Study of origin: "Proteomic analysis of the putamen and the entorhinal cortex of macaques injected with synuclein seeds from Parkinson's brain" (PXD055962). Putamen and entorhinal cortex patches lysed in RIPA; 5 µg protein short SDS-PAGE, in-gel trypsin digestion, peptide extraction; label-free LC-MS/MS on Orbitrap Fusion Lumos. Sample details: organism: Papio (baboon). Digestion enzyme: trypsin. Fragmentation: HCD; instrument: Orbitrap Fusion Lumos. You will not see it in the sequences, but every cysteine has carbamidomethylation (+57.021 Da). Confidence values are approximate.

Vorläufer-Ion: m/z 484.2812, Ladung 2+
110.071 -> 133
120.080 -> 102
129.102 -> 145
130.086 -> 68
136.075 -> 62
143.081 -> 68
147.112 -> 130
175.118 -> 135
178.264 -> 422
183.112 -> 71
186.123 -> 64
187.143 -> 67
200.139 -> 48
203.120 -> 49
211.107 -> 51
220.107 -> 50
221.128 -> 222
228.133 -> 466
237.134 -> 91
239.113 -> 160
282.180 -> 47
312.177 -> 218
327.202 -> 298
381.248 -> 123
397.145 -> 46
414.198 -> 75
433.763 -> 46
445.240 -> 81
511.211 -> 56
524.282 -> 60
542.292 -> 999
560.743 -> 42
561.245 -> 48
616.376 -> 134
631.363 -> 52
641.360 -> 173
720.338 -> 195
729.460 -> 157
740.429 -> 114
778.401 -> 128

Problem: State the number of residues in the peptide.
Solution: 9 amino acid residues.

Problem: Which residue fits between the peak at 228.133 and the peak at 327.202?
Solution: The residue matching the gap of 99.069 is valine (V), residue mass 99.068.

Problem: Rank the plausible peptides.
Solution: LNVVPPSNK - 99%

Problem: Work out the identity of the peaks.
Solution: y1 147.112; y4 445.240; y5 542.292; y6 641.360; y7 740.429; b2 228.133; b3 327.202; y1-H2O 129.102; y1-NH3 130.086; y5-H2O 524.282; y6-H2O(2+) 312.177; b2-NH3 211.107; a2 200.139

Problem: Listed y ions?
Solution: y1, y4, y5, y6 and y7.

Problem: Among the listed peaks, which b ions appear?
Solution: b2 and b3.